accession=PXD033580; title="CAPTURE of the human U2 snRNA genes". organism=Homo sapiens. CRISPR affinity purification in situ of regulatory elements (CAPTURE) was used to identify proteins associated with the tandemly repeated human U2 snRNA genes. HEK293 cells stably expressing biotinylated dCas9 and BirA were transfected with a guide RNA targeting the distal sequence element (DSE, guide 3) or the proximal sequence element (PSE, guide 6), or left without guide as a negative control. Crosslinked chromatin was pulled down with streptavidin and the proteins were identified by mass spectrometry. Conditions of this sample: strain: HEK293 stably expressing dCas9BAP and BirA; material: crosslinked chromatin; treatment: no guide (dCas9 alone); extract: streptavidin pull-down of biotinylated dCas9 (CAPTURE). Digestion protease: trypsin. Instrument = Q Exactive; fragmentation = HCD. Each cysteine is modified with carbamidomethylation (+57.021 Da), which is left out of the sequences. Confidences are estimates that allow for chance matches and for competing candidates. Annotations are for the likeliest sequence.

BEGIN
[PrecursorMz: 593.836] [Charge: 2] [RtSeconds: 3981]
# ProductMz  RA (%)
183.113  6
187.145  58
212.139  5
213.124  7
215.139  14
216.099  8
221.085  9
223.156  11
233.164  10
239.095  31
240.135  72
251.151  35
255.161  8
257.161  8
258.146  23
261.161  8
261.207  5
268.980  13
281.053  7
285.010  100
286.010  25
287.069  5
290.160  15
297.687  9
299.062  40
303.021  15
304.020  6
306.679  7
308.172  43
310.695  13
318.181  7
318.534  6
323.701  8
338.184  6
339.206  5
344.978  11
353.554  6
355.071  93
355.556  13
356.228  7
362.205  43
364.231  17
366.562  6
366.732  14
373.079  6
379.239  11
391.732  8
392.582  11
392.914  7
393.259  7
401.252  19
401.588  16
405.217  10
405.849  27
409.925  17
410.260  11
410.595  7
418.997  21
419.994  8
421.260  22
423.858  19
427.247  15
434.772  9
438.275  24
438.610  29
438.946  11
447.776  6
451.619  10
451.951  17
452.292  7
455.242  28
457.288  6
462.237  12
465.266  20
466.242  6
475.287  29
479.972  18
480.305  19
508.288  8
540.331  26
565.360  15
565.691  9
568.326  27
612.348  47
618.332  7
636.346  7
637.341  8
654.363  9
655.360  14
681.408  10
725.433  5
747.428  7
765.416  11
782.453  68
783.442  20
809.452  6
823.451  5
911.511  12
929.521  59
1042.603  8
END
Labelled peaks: [(362.205, "y3"), (475.287, "y4"), (612.348, "y5"), (306.679, "y5²⁺"), (725.433, "y6"), (782.453, "y7"), (391.732, "y7²⁺"), (929.521, "y8"), (465.266, "y8²⁺"), (1042.603, "y9"), (258.146, "b2"), (405.217, "b3"), (462.237, "b4"), (257.161, "y2-H2O"), (765.416, "y7-NH3"), (911.511, "y8-H2O"), (240.135, "b2-H2O"), (308.172, "GLH internal"), (318.181, "LFG internal"), (338.184, "HLS internal"), (421.260, "GLHL internal"), (455.242, "FGLH internal"), (466.242, "HLSQ internal")]
Top candidate: (carb)-TLFGLHLSQK, 85%
Molecular formula: C54H87N15O15; Theoretical neutral mass: 1185.6506 Da; From protein: Bifunctional purine biosynthesis protein ATIC (ATIC, P31939); Protein positions: 380-389; Taxon: Homo sapiens; Precursor neutral mass: 1185.657 Da